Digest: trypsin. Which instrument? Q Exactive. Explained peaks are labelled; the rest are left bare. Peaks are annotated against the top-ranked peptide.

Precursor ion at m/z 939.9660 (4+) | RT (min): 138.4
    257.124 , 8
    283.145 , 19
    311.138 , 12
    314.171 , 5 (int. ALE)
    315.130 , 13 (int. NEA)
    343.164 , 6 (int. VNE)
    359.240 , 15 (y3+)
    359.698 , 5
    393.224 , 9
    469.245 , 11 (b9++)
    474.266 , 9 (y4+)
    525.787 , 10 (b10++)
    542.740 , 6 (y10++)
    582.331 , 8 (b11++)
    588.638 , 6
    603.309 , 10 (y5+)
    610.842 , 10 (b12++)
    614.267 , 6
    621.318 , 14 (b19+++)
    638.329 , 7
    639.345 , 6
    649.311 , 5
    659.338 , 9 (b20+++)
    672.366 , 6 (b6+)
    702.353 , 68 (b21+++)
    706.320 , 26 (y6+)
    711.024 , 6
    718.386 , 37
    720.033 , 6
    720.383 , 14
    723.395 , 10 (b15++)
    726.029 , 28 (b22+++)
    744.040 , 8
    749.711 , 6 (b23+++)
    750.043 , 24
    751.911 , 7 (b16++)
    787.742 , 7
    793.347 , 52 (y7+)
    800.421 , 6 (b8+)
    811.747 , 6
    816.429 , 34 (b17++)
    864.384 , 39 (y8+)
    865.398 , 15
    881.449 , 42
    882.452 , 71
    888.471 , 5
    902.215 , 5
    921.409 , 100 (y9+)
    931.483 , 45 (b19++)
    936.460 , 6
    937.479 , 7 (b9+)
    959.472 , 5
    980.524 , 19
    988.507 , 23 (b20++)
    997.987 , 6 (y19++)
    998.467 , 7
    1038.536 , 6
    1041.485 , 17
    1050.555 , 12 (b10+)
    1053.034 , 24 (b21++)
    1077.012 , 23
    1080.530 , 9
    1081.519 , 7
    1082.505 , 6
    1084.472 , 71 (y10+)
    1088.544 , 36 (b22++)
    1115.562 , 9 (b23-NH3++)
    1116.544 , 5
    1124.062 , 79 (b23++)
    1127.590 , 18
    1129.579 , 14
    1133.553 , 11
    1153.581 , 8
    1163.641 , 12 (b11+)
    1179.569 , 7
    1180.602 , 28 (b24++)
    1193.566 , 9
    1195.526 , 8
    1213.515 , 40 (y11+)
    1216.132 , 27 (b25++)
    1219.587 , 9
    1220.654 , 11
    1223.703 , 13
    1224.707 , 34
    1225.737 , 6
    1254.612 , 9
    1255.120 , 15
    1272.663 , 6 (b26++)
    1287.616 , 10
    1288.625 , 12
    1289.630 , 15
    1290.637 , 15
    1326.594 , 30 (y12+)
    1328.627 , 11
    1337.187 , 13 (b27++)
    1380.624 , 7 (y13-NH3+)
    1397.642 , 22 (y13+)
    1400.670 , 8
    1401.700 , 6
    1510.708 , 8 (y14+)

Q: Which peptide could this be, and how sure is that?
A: STDRVLGAHILGPGAGEMVNEAALALEYGASCEDIAR - 0.99

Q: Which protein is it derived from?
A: Dihydrolipoyl dehydrogenase, mitochondrial (DLD, P09622, Homo sapiens), residues 446 to 482; it is shared, with other genes numbering 1.

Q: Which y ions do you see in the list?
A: y3, y4, y5, y6, y7, y8, y9, y10, y11, y12, y13, y14 and y19.

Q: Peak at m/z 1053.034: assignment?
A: m/z 1053.034: b21++, the first 21 residues (STDRVLGAHILGPGAGEMVNE), charge 2+.

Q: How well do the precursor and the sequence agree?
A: Calc. m/z 939.9635, error +2.7 ppm.